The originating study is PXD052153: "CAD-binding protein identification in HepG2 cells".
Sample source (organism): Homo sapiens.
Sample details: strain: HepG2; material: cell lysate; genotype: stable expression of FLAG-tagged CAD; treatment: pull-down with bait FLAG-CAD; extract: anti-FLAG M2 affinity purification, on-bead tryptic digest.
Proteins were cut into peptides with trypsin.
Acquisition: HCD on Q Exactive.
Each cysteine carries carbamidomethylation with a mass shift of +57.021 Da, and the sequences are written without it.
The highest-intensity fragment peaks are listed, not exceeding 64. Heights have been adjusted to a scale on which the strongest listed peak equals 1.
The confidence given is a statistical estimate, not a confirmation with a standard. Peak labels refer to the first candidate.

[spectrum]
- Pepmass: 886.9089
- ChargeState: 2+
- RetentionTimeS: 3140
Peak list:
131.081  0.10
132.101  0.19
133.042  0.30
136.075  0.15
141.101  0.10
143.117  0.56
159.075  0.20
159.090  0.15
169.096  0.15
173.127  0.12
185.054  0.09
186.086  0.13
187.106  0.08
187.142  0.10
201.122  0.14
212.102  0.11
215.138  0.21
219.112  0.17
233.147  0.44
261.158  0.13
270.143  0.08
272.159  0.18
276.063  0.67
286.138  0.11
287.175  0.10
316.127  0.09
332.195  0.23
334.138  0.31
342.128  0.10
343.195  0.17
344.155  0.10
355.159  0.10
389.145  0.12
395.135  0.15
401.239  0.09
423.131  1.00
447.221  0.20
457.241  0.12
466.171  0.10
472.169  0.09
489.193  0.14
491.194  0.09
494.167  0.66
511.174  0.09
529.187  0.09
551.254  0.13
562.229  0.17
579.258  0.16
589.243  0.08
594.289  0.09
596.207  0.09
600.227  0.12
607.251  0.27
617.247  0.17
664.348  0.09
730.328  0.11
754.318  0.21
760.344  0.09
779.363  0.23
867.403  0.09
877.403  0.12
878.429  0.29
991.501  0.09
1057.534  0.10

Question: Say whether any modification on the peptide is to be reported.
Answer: No modification to report.

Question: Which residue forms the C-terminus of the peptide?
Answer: L/I (leucine or isoleucine).

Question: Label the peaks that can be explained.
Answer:
y1 +L 132.101
y2 +T 233.147
b2 +CD 276.063
b3 +F 423.131
b4 +A 494.167
b5 +L 607.251
b6 +F 754.318
b7 +L 867.403
y2-18 215.138
y3-18 272.159
y4-18 343.195
y5-18 457.241
y8-18 760.344
b5-18 589.243
a1 133.042
a3 395.135
a4 466.171
a5 579.258
internal AS-28 131.081
internal AS 159.075
internal NA 186.086
internal FA 219.112
internal LF 261.158
internal FAL 332.195
internal DFA 334.138
internal NAGT 344.155
internal DFAL 447.221

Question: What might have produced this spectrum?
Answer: CDFALFLGASSENAGTL - very strong